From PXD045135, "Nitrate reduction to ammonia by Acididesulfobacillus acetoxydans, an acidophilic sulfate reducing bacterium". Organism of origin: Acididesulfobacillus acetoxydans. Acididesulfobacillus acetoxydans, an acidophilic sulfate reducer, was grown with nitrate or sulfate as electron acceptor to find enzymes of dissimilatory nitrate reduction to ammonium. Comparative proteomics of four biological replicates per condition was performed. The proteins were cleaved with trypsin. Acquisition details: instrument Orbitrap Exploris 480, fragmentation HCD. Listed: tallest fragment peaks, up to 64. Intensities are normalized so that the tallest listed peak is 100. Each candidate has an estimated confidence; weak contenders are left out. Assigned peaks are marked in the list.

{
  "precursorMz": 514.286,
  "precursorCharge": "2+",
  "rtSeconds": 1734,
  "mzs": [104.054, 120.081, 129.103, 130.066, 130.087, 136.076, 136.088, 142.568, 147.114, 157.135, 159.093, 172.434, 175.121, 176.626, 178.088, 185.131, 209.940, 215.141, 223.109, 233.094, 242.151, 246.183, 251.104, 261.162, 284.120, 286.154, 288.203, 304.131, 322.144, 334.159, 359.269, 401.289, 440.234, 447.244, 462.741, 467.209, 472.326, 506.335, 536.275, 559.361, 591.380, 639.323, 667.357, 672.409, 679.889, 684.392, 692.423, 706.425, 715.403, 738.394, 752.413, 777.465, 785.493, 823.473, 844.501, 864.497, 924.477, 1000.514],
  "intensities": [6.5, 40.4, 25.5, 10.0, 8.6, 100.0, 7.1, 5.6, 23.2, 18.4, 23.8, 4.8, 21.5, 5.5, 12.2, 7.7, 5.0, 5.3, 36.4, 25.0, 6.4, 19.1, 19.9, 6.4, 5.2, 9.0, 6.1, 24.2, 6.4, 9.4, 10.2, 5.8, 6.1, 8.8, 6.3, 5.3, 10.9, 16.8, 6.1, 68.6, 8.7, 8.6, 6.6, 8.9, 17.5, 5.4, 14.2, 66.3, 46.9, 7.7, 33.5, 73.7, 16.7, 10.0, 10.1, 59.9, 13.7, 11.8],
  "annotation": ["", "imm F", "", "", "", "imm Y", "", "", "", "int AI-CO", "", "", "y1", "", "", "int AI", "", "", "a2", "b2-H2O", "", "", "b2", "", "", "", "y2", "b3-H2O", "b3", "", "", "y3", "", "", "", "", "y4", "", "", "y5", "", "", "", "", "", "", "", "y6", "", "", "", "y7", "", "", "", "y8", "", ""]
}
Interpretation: YSAFSAILR
Confidence in the match: very high
Mods: none; Bond coverage: 8 of 8; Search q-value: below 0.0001; Protein match: ABC transporter (DEACI_0432, A0A8S0VVM5); Location: 108-116; Neutral mass: 1026.557 Da; Order taken from the database: none